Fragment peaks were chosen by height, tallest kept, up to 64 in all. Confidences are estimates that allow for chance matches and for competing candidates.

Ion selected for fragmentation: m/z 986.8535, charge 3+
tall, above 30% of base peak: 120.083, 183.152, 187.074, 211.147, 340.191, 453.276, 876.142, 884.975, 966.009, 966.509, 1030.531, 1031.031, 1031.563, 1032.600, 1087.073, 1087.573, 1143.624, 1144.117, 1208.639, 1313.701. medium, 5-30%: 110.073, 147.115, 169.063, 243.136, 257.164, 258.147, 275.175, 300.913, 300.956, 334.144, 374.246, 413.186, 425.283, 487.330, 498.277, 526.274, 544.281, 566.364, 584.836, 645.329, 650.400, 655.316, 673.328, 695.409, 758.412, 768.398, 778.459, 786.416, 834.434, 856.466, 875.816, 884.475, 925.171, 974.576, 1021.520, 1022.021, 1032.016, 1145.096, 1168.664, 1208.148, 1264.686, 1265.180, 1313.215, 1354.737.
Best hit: EGFPLELLEYGNEIWHGPVGAYLVQK
Estimated probability: 0.99
Mass error: +14.3 ppm | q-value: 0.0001 | From protein: bis(5'-nucleosyl)-tetraphosphatase (symmetrical) (yqeK, A0AAW9K8J5) | Precursor neutral mass: 2957.539 Da | Residues whose order the peaks leave open: E1-G2, G11-I14, H16-G17, P18-V19, G20-A21
Ions assigned:
ion	m/z
Imm-H	110.073
Imm-F	120.083
y1	147.115
b2-H2O	169.063
b2	187.074
y2-H2O	257.164
y2-NH3	258.147
y2	275.175
b3	334.144
int PLE	340.191
y3	374.246
b4-H2O	413.186
int PLEL	453.276
y4	487.330
b5-H2O	526.274
b5	544.281
int PLELL	566.364
y11++	584.836
a6	645.329
y5	650.400
b6-H2O	655.316
b6	673.328
int PLELLE	695.409
b7-H2O	768.398
y7	778.459
b7	786.416
y16++	884.475
y16++ 13C	884.975
y17++	966.009
y17++ 13C	966.509
y9	974.576
y18-H2O++	1021.520
y18-NH3++	1022.021
y18++	1030.531
y18++ 13C	1031.031
y19++	1087.073
y19++ 13C	1087.573
y20++	1143.624
y20++ 13C	1144.117
y11	1168.664
y21++	1208.148
y22++	1264.686
y22++ 13C	1265.180
y23++	1313.215
y12	1354.737

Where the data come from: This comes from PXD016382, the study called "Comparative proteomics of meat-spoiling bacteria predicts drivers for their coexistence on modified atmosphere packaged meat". The sample: material: bacterial cells; medium: meat simulation medium; time: exponential growth phase. The sample was digested using trypsin. Instrument: Q Exactive HF-X, HCD.